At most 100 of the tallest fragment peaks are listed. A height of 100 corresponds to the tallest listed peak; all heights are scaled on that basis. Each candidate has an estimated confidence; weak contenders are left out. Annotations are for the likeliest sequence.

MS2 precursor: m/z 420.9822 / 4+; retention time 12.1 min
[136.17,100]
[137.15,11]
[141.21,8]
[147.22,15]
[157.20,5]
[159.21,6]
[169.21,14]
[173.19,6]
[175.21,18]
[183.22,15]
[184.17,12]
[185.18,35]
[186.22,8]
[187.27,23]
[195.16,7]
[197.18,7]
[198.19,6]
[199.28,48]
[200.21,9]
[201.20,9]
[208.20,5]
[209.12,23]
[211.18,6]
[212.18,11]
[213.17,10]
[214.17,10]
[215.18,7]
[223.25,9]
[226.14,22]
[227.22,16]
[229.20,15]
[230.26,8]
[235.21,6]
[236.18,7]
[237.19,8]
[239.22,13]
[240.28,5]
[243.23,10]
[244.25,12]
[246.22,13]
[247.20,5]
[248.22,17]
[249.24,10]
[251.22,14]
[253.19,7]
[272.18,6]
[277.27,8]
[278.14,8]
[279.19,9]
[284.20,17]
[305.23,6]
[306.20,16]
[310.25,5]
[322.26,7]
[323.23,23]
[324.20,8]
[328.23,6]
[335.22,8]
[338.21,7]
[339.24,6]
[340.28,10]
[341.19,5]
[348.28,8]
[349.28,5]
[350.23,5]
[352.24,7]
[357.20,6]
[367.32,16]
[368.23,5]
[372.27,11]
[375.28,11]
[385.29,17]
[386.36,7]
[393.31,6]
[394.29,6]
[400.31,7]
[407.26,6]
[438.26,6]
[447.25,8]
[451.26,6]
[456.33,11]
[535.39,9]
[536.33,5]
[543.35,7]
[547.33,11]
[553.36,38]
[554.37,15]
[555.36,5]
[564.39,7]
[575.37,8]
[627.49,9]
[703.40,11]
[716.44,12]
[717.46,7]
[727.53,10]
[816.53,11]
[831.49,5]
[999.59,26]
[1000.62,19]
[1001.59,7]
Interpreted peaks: y1 +K (147.22), y2 +T (248.22), y3 +H (385.29), y4 +A (456.33), y5 +P (553.36), y5(2+) (277.27), y6 +Y (716.44), y7 +D (831.49), y9 +PA (999.59), y10(2+) +K (564.39), y4-18 (438.26), y5-18 (535.39), a2 (199.28), immonium Y (136.17), y9 iso1 (1000.62)
Hits:
* ILVNNKPADYPAHTK 0.98
Modified residues: none; Molecular formula: C76H121N21O22; Theoretical neutral mass: 1679.8995 Da; Mass error: +0.1 ppm; Bonds covered: 9 of 14; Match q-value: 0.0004; Protein: Apolipophorins (LOC408961, A0A7M7SQ18); Residues: 2878-2892; Protein's organism: Apis mellifera; Specificity: one end was not made by the enzyme

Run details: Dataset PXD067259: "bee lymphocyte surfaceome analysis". The sample comes from Apis mellifera. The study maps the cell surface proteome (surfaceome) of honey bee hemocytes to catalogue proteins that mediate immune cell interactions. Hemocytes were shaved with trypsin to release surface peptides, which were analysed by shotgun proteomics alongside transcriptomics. Sample conditions: material: hemocytes; extract: cell-surface tryptic shaving peptides. Proteins were digested with trypsin. Acquisition details: instrument Orbitrap Exploris 240, fragmentation HCD. Fragment tolerance: 0.5 m/z.